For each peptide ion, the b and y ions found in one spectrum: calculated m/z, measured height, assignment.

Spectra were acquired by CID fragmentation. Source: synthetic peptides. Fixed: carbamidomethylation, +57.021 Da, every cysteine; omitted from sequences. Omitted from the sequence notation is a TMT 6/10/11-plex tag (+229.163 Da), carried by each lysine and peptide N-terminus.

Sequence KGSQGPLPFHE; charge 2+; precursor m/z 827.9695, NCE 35
285.119[190] "y2",432.188[30] "y3",458.784[50] "b5^2+",507.311[30] "b6^2+",529.241[390] "y4",
563.853[360] "b7^2+",587.428[90] "b1",612.379[90] "b8^2+",642.325[20] "y5",644.450[30] "b2",
685.913[400] "b9^2+",731.482[100] "b3",739.377[80] "y6",754.443[829] "b10^2+",796.399[190] "y7",
859.540[210] "b4",916.562[140] "b5",1011.489[20] "y9",1013.614[30] "b6",1068.511[70] "y10",
1126.698[999] "b7",1370.820[220] "b9"

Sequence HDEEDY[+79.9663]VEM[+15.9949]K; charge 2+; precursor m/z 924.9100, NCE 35
367.229[140] "b1",376.276[150] "y1",482.256[999] "b2",523.311[130] "y2",549.703[10] "b6^2+",
611.299[240] "b3",652.354[80] "y3",663.758[10] "b8^2+",740.341[230] "b4",741.799[50] "y9^2+",
751.422[50] "y4",855.368[989] "b5",994.452[480] "y5",1098.398[100] "b6",1109.479[110] "y6",
1197.466[130] "b7",1326.509[290] "b8",1367.564[140] "y8",1473.544[90] "b9",1482.591[130] "y9"

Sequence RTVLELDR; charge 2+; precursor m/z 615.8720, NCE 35
175.119[100] "y1",386.271[80] "b1",403.230[220] "y3",414.761[50] "b5^2+",471.303[40] "b6^2+",
487.319[30] "b2",528.816[330] "b7^2+",532.273[20] "y4",586.387[210] "b3",645.357[40] "y5",
699.471[40] "b4",744.425[40] "y6",828.514[340] "b5",845.473[170] "y7",941.598[30] "b6",
1056.625[999] "b7"

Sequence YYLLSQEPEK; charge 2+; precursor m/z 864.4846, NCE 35
376.276[370] "y1",393.234[40] "b1",430.240[60] "y5^2+",473.756[10] "y6^2+",505.318[70] "y2",
556.297[90] "b2",602.371[999] "y3",669.381[150] "b3",731.414[260] "y4",782.465[130] "b4",
869.497[120] "b5",946.504[120] "y6",997.556[320] "b6",1059.588[110] "y7",1126.598[739] "b7",
1172.672[60] "y8",1335.736[50] "y9",1352.694[120] "b9"

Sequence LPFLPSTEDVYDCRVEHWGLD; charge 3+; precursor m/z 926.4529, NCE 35
343.254[184] "b1",490.230[105] "y4",586.269[184] "y9^2+",587.375[158] "b3",627.289[158] "y5",
643.783[26] "y10^2+",700.460[394] "b4",725.314[53] "y11^2+",756.331[105] "y6",774.849[289] "y12^2+",
797.512[53] "b5",832.362[131] "y13^2+",855.400[79] "y7",884.544[105] "b6",896.883[158] "y14^2+",
961.980[158] "b14^2+",1011.501[237] "y8",1039.450[131] "y17^2+",1076.035[999] "b16^2+",1095.992[105] "y18^2+",
1114.635[53] "b8",1144.565[552] "b17^2+",1171.531[131] "y9",1218.052[552] "y20^2+",1229.661[237] "b9",
1237.604[26] "b18^2+",1286.558[53] "y10",1328.730[53] "b10",1449.622[79] "y11",1606.820[158] "b12"

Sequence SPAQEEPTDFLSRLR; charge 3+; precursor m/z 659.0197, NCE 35
288.203[30] "y2",317.202[80] "b1",322.714[10] "y5^2+",396.248[659] "y6^2+",414.255[20] "b2",
444.304[30] "y3",453.761[30] "y7^2+",485.292[140] "b3",504.285[50] "y8^2+",531.336[70] "y4",
552.812[999] "y9^2+",613.351[160] "b4",617.333[470] "y10^2+",644.420[220] "y5",681.854[40] "y11^2+",
742.393[340] "b5",745.884[10] "y12^2+",781.402[20] "y13^2+",791.489[80] "y6",829.928[200] "y14^2+",
844.428[150] "b13^2+",871.436[430] "b6",900.970[170] "b14^2+",906.516[20] "y7",1007.563[10] "y8",
1069.536[10] "b8",1104.616[40] "y9",1184.563[180] "b9"

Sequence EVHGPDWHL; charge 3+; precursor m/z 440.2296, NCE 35
132.102[12] "y1",269.161[59] "y2",285.637[12] "y4^2+",298.174[505] "b3^2+",326.684[270] "b4^2+",
334.164[129] "y5^2+",359.213[212] "b1",362.674[317] "y6^2+",375.211[71] "b5^2+",432.724[999] "b6^2+",
455.240[306] "y3",458.281[247] "b2",480.738[188] "y8^2+",525.764[82] "b7^2+",570.267[47] "y4",
594.293[564] "b8^2+",595.340[282] "b3",652.362[35] "b4",667.320[153] "y5",724.341[353] "y6"

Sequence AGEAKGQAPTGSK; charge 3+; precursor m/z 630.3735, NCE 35
301.207[53] "b1",358.229[39] "b2",359.718[39] "y5^2+",376.276[197] "y1",395.237[13] "y6^2+",
458.287[145] "b5^2+",459.266[53] "y7^2+",463.308[66] "y2",486.798[118] "b6^2+",487.271[223] "b3",
520.329[131] "y3",550.827[736] "b7^2+",558.308[158] "b4",586.345[999] "b8^2+",634.872[39] "b9^2+",
666.406[92] "y9^2+",685.396[131] "b10^2+",701.925[223] "y10^2+",713.906[66] "b11^2+",718.430[710] "y5",
757.422[53] "b12^2+",766.446[118] "y11^2+",789.467[223] "y6",794.957[237] "y12^2+",915.566[53] "b5",
917.525[13] "y7",972.588[53] "b6",974.547[92] "y8",1100.646[53] "b7",1171.684[53] "b8"